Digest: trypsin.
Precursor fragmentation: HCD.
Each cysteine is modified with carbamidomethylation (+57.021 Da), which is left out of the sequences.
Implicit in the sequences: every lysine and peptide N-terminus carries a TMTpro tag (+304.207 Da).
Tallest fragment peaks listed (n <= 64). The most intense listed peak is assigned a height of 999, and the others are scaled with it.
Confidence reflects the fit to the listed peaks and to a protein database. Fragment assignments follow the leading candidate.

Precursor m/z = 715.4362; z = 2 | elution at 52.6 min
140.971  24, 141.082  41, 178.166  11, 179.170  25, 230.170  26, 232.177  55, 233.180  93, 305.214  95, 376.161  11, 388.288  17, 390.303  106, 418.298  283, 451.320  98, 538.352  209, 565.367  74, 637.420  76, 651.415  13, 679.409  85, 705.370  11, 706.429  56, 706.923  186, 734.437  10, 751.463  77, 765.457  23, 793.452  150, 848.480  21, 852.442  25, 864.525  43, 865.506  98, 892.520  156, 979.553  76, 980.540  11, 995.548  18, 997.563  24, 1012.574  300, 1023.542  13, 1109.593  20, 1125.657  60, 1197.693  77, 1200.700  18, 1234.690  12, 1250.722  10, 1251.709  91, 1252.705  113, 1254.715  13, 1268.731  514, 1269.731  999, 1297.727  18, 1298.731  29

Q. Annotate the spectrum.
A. 451.320 is y1 +K | 538.352 is y2 +S | 637.420 is y3 +V | 751.463 is y4 +N | 865.506 is y5 +N | 1012.574 is y6 +F | 418.298 is b1 +I | 565.367 is b2 +F | 679.409 is b3 +N | 793.452 is b4 +N | 892.520 is b5 +V | 979.553 is b6 +S | 734.437 is y4-NH3 | 848.480 is y5-NH3 | 995.548 is y6-NH3 | 390.303 is a1 | 651.415 is a3 | 765.457 is a4 | 864.525 is a5 | 706.429 is prec-H2O^2 | 706.923 is prec-NH3^2 | 376.161 is int(FNN) | 305.214 is whole tag

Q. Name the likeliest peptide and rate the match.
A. {"IFNNVSK": "very strong"}

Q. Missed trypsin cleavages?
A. No missed sites.